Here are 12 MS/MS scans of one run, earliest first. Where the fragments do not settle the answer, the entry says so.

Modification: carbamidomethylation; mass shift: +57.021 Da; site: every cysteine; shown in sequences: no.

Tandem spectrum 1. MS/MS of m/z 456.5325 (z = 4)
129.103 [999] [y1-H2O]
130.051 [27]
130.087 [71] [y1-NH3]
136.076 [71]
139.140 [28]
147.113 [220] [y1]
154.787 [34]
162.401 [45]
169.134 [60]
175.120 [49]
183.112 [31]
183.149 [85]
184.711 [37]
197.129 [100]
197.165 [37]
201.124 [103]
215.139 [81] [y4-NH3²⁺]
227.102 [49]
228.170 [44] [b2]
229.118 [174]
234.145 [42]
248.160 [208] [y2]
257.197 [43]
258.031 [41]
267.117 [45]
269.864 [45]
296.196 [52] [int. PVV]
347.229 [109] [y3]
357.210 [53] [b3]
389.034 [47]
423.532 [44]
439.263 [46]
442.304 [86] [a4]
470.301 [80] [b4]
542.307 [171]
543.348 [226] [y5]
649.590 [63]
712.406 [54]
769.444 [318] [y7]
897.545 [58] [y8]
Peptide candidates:
1. KVEIVEVKKPEPVVTK with an M+1 precursor	0.99
Theoretical neutral mass: 1821.0975 Da

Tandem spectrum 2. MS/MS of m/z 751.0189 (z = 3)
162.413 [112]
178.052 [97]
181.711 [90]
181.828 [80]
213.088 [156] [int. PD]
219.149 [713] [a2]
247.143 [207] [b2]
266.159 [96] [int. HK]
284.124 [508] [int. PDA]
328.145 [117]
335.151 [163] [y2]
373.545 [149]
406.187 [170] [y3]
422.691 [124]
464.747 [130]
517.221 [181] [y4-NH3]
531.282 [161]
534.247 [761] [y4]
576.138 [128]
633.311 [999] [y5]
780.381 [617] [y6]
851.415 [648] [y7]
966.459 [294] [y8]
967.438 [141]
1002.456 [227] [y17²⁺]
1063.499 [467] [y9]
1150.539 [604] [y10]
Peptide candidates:
1. VFEECHKAVSPDAFVQACR with an M+1 precursor	0.99
Theoretical neutral mass: 2249.0358 Da

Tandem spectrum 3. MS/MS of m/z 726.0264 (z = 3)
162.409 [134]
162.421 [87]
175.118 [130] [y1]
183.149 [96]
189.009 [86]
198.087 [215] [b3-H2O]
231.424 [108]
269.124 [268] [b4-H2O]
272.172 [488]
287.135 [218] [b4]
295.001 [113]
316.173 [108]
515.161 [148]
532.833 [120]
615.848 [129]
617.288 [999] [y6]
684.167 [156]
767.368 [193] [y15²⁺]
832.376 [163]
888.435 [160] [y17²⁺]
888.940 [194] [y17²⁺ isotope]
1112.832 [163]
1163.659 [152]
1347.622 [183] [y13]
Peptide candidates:
1. GGTAILESVSSEGKELPGCAGR with an M+1 precursor	0.90
Theoretical neutral mass: 2174.0637 Da

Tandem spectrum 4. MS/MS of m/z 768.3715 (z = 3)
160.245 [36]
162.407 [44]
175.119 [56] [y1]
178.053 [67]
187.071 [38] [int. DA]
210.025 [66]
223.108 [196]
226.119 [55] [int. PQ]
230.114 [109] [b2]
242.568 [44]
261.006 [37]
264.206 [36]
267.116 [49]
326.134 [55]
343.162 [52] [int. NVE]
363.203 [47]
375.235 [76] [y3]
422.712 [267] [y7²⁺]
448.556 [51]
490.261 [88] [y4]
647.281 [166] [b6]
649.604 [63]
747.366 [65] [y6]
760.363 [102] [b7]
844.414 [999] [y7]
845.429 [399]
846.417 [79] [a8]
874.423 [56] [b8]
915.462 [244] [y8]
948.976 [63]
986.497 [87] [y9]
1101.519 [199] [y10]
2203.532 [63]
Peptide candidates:
1. TQMTGQINVEVDAAPQEDLSR with an M+1 precursor	0.99
Theoretical neutral mass: 2301.0907 Da

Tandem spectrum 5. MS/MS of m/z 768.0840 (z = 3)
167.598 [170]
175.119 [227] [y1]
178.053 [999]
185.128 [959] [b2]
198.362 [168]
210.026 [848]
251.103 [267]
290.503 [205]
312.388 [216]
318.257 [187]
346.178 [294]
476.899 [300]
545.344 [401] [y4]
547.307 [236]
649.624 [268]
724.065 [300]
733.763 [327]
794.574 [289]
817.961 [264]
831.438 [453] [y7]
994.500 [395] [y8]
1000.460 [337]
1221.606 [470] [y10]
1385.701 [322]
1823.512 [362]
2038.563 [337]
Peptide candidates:
1. AILSYIAGKYNLYGNDLKER with an M+1 precursor	0.90
Theoretical neutral mass: 2300.2165 Da

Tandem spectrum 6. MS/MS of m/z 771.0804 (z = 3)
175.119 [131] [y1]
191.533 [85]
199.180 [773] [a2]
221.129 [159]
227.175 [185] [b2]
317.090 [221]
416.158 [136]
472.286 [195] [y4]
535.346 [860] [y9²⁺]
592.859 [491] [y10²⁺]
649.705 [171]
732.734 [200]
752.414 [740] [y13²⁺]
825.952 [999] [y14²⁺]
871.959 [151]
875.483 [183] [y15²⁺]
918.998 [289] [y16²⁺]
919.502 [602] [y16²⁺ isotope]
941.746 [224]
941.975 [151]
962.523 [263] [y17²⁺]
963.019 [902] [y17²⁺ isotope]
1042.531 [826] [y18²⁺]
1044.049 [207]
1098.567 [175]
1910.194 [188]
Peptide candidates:
1. IICSSVFGFDDKLTVRPSLR with an M+1 precursor	0.99
Theoretical neutral mass: 2309.2202 Da

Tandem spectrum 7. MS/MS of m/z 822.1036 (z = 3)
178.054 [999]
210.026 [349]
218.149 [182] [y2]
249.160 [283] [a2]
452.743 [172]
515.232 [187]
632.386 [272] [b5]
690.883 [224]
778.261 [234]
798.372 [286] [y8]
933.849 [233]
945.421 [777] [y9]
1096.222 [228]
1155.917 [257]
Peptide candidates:
1. IYNKLVAVKDFNLFSSDGYAAK with an M+1 precursor	0.60

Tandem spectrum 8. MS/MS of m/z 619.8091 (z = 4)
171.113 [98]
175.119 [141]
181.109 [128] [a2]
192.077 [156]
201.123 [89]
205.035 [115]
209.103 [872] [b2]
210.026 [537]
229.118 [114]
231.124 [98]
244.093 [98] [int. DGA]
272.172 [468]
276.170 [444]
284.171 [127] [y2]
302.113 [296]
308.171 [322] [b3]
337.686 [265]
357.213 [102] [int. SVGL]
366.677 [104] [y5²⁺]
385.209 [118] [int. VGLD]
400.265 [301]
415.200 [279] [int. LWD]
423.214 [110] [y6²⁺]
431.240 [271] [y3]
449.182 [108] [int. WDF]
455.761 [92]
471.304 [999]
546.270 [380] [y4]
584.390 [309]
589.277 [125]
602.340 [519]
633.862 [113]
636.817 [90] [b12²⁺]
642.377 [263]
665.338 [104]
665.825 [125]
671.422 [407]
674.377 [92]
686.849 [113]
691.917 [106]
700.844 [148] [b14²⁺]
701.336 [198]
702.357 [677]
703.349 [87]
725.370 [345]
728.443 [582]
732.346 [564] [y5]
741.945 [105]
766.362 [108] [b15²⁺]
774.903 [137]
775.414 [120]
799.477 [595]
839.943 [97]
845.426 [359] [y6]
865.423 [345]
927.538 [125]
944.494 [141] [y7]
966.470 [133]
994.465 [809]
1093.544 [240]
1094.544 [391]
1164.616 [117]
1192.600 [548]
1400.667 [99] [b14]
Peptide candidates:
1. AHVDKYSSVGLDGAMVLWDFKH with an M+1 precursor	0.99
Theoretical neutral mass: 2474.2053 Da

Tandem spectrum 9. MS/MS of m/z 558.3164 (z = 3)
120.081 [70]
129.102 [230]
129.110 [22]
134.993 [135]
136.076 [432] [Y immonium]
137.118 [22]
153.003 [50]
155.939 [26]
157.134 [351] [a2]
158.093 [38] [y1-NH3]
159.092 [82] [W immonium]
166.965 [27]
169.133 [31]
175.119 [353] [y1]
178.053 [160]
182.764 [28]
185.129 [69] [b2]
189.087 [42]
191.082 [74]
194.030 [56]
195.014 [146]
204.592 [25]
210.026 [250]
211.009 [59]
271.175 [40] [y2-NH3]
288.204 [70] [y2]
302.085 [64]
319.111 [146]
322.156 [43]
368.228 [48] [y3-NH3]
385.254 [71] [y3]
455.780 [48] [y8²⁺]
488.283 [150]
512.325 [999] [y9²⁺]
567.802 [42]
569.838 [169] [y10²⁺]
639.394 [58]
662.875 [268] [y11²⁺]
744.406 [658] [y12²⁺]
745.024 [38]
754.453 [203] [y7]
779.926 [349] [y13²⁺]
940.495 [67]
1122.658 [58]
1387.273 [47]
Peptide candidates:
1. LAYWDIRGLAQPIR with an M+1 precursor	0.99
Theoretical neutral mass: 1670.9257 Da

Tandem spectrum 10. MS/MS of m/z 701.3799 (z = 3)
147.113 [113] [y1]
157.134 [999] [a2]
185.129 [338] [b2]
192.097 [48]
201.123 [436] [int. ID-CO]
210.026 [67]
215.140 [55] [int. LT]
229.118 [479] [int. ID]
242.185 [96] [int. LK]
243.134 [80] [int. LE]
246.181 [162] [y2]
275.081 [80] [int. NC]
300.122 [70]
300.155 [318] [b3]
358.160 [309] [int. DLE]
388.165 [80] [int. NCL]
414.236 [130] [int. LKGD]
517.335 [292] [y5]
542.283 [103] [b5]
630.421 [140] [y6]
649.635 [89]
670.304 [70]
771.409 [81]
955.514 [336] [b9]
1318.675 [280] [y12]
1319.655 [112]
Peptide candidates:
1. AIDLELKGDIENCLTAVVK with an M+1 precursor	0.99
Theoretical neutral mass: 2100.1137 Da

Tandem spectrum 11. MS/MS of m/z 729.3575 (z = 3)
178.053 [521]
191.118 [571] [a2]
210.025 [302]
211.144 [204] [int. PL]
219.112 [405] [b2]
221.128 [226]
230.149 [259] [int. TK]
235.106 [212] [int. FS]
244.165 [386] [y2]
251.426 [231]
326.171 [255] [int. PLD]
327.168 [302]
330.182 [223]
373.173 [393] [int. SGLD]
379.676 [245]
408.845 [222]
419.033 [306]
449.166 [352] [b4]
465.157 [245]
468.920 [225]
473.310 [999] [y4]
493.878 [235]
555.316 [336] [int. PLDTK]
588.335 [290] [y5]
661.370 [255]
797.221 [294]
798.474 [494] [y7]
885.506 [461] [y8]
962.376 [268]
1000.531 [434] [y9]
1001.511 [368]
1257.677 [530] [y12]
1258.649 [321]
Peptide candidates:
1. FADDFSLMSGLDSPLDTKPK with an M+2 precursor	0.90
Theoretical neutral mass: 2183.0456 Da

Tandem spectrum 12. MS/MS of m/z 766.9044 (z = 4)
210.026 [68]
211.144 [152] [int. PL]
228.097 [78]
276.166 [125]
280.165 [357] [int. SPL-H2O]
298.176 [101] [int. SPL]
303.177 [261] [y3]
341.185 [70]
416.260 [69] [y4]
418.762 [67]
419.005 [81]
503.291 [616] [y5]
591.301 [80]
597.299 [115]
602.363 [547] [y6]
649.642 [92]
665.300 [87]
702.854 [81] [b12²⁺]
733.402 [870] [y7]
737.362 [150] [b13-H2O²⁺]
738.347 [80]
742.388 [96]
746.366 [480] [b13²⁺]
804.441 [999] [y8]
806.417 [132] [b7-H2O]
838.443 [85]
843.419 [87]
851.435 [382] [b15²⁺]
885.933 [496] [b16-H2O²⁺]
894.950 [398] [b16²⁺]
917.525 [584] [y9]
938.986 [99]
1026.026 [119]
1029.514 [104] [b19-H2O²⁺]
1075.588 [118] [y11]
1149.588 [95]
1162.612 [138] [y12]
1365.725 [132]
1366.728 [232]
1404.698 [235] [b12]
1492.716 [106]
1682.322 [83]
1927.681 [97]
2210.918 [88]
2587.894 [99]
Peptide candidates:
1. ITEHNKTGNVFYSPLSISSALAMVSLGAR with an M+1 precursor	0.90
Theoretical neutral mass: 3062.5859 Da

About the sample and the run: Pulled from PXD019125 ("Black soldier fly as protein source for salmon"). The sample derives from Salmo salar. Recorded for this sample: material: skin mucus; time: 7 weeks of feeding. The peptides come from proteins digested with trypsin. Mass spectrometer Q Exactive, fragmentation HCD.